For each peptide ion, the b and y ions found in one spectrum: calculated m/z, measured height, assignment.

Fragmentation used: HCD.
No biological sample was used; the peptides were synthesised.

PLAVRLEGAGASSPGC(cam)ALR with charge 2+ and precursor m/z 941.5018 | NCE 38
mz 1103.526 ab 100.0 assignment y_12
mz 175.119 ab 86.0 assignment y_1
mz 282.181 ab 75.0 assignment b_3
mz 1345.653 ab 66.0 assignment y_14
mz 211.144 ab 59.0 assignment b_2
mz 1232.569 ab 58.0 assignment y_13
mz 1209.659 ab 49.0 assignment b_13
mz 779.477 ab 39.0 assignment b_7
mz 975.468 ab 36.0 assignment y_10
mz 673.345 ab 23.0 assignment y_6
mz 1035.595 ab 21.0 assignment b_11
mz 288.203 ab 18.0 assignment y_2
mz 918.446 ab 17.0 assignment y_9
mz 1046.505 ab 17.0 assignment y_11
mz 1363.733 ab 16.0 assignment b_15
mz 537.351 ab 15.0 assignment b_5
mz 964.557 ab 15.0 assignment b_10
mz 1122.627 ab 15.0 assignment b_12

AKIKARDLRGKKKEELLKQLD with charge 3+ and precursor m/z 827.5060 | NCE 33
mz 783.484 ab 100.0 assignment b_7
mz 1053.665 ab 48.0 assignment b_18 2+
mz 989.618 ab 28.0 assignment b_17 2+
mz 849.517 ab 12.0 assignment y_14 2+
mz 933.076 ab 11.0 assignment b_16 2+
mz 876.534 ab 10.0 assignment b_15 2+
mz 503.282 ab 8.0 assignment y_4
mz 134.045 ab 6.0 assignment y_1
mz 375.187 ab 5.0 assignment y_3
mz 247.129 ab 4.0 assignment y_2
mz 747.491 ab 4.0 assignment b_13 2+
mz 1117.695 ab 4.0 assignment b_19 2+
mz 200.139 ab 3.0 assignment b_2
mz 526.838 ab 3.0 assignment b_9 2+
mz 683.444 ab 3.0 assignment b_12 2+
mz 812.012 ab 3.0 assignment b_14 2+
mz 313.223 ab 2.0 assignment b_3
mz 619.396 ab 2.0 assignment b_11 2+

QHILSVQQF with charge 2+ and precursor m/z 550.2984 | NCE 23
mz 806.452 ab 100.0 assignment b_7
mz 294.145 ab 69.0 assignment y_2
mz 467.759 ab 62.0 assignment b_8 2+
mz 678.393 ab 52.0 assignment b_6
mz 166.086 ab 49.0 assignment y_1
mz 403.730 ab 49.0 assignment b_7 2+
mz 934.510 ab 28.0 assignment b_8
mz 492.293 ab 26.0 assignment b_4
mz 422.203 ab 21.0 assignment y_3
mz 579.325 ab 19.0 assignment b_5
mz 379.209 ab 13.0 assignment b_3
mz 608.304 ab 8.0 assignment y_5
mz 266.125 ab 6.0 assignment b_2
mz 339.700 ab 6.0 assignment b_6 2+
mz 521.272 ab 5.0 assignment y_4
mz 721.388 ab 4.0 assignment y_6

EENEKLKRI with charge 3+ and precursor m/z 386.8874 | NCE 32
mz 416.298 ab 100.0 assignment y_3
mz 529.382 ab 92.0 assignment y_4
mz 450.785 ab 45.0 assignment y_7 2+
mz 288.203 ab 33.0 assignment y_2
mz 657.477 ab 33.0 assignment y_5
mz 329.242 ab 28.0 assignment y_5 2+
mz 393.763 ab 25.0 assignment y_6 2+
mz 515.306 ab 13.0 assignment y_8 2+
mz 786.520 ab 12.0 assignment y_6
mz 265.195 ab 10.0 assignment y_4 2+
mz 514.280 ab 7.0 assignment b_8 2+
mz 208.653 ab 4.0 assignment y_3 2+
mz 132.102 ab 2.0 assignment y_1
mz 259.092 ab 2.0 assignment b_2

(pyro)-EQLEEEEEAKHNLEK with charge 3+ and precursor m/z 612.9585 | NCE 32
mz 240.098 ab 100.0 assignment b_2
mz 742.847 ab 64.0 assignment y_12 2+
mz 678.326 ab 57.0 assignment y_11 2+
mz 613.804 ab 36.0 assignment y_10 2+
mz 353.182 ab 34.0 assignment b_3
mz 640.341 ab 27.0 assignment y_5
mz 799.389 ab 25.0 assignment y_13 2+
mz 147.113 ab 22.0 assignment y_1
mz 276.155 ab 18.0 assignment y_2
mz 503.282 ab 15.0 assignment y_4
mz 549.283 ab 15.0 assignment y_9 2+
mz 839.473 ab 13.0 assignment y_7
mz 768.436 ab 11.0 assignment y_6
mz 389.239 ab 8.0 assignment y_3
mz 968.516 ab 7.0 assignment y_8
mz 420.240 ab 6.0 assignment y_7 2+
mz 484.762 ab 5.0 assignment y_8 2+
mz 1097.559 ab 5.0 assignment y_9
mz 482.225 ab 3.0 assignment b_4
mz 1226.601 ab 3.0 assignment y_10
mz 320.674 ab 2.0 assignment y_5 2+
mz 384.722 ab 2.0 assignment y_6 2+
mz 1355.644 ab 2.0 assignment y_11

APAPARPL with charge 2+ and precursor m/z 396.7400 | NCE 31
mz 553.346 ab 100.0 assignment y_5
mz 624.383 ab 49.0 assignment y_6
mz 169.097 ab 45.0 assignment b_2
mz 277.176 ab 35.0 assignment y_5 2+
mz 721.436 ab 11.0 assignment y_7
mz 456.293 ab 10.0 assignment y_4
mz 240.134 ab 5.0 assignment b_3
mz 361.221 ab 5.0 assignment y_7 2+
mz 229.155 ab 3.0 assignment y_2